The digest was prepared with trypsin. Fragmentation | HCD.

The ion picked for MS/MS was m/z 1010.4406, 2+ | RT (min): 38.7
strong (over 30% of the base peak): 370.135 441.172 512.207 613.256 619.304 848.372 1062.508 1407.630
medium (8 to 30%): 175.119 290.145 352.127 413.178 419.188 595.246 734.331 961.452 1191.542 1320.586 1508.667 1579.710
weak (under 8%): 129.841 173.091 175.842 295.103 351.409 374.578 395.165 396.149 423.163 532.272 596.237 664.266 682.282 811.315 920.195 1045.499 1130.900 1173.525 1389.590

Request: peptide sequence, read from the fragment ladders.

The 2+ precursor at m/z 1010.4406 corresponds to a neutral mass of 2018.867 Da.

Here is the y series, read from the C-terminus and starting from water plus a proton (19.018):
y1 175.119: +156.101 = R
y2 290.145: +115.026 = D
y3 419.188: +129.043 = E
y4 532.272: +113.084 = L/I
y5 619.304: +87.032 = S
y6 734.331: +115.027 = D
y7 848.372: +114.041 = N
y8 961.452: +113.080 = L/I
y9 1062.508: +101.056 = T
y10 1191.542: +129.034 = E
y11 1320.586: +129.044 = E
y12 1407.630: +87.044 = S
y13 1508.667: +101.037 = T
y14 1579.710: +71.043 = A
MH+ minus the last y ion: 440.16 = an unresolved gap

Reading from the N-terminal end, the b series starts at a proton (1.007):
b? 370.135: +369.128 = an unresolved gap
b? 441.172: +71.037 = A
b? 512.207: +71.035 = A
b? 613.256: +101.049 = T

These singly charged ions give only part of the sequence: [369.128]AATSEETLNDSLEDR. Each L may be isoleucine.

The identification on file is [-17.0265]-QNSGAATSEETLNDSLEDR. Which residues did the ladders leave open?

369.128 = [-17.0265]-QNSG (calculated 369.128)
Its calculated mass is 2018.866 Da, and the precursor gives 2018.867.

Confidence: 0.99
Annotated peaks: {"173.091": "int(AT)", "175.119": "y1", "290.145": "y2", "295.103": "b3-H2O", "352.127": "b4-H2O", "370.135": "b4", "413.178": "a5", "419.188": "y3", "423.163": "b5-H2O", "441.172": "b5", "512.207": "b6", "532.272": "y4", "595.246": "b7-H2O", "613.256": "b7", "619.304": "y5", "682.282": "b8-H2O", "734.331": "y6", "811.315": "b9-H2O", "848.372": "y7", "961.452": "y8", "1062.508": "y9", "1191.542": "y10", "1320.586": "y11", "1407.630": "y12", "1508.667": "y13", "1579.710": "y14"}